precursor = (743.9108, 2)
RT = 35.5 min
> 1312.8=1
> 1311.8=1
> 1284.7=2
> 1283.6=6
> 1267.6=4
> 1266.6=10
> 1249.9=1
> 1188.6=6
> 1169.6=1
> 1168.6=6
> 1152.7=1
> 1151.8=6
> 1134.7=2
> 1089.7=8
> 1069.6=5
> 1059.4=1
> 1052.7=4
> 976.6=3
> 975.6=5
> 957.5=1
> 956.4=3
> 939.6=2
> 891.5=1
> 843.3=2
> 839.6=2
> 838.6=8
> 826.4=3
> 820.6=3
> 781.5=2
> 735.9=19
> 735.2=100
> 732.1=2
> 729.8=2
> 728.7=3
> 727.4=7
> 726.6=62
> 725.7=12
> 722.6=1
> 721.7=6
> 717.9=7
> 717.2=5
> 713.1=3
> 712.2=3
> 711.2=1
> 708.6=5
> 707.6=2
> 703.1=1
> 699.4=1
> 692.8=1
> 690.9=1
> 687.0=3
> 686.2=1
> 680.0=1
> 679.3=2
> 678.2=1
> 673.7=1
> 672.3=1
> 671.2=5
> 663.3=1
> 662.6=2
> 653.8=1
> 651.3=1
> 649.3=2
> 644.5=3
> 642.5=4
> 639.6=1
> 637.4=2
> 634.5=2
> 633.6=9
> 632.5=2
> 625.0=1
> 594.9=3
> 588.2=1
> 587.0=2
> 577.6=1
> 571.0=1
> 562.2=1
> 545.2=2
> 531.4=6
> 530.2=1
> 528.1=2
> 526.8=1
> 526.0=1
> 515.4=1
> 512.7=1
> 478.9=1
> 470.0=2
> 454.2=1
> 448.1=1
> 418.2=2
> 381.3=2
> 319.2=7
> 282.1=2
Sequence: (cam)-QLVNHGHILVDGK (prob. 60%)
Precursor neutral mass: 1485.807 Da
Peak labels: 282.1 is b2-NH3, 319.2 is y3, 531.4 is y5, 594.9 is y11++, 632.5 is b5-NH3, 633.6 is b11-H2O++, 644.5 is y6, 649.3 is b5, 735.2 is p-H2O++, 820.6 is y8-H2O, 826.4 is b7-NH3, 838.6 is y8, 839.6 is y8 M+1, 939.6 is b8-NH3, 975.6 is y9, 976.6 is y9 M+1, 1052.7 is b9-NH3, 1069.6 is b9, 1089.7 is y10, 1151.8 is b10-NH3, 1152.7 is b10-NH3 M+1, 1168.6 is b10, 1169.6 is b10 M+1, 1266.6 is b11-NH3, 1267.6 is b11-NH3 M+1

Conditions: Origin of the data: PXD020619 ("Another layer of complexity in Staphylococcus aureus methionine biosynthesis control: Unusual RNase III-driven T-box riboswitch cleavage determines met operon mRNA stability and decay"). Material from Staphylococcus aureus subsp. aureus str. Newman was analysed. Conditions of this sample: strain: Newman; material: cells; medium: chemically defined medium without methionine; treatment: methionine addition after methionine deprivation; dose: 10 mM methionine; time: 240 min after methionine addition; method: Orbitrap Elite, label-free. Cleaved with trypsin. Fragmentation mode: CID. Fragment tolerance: 0.5 m/z.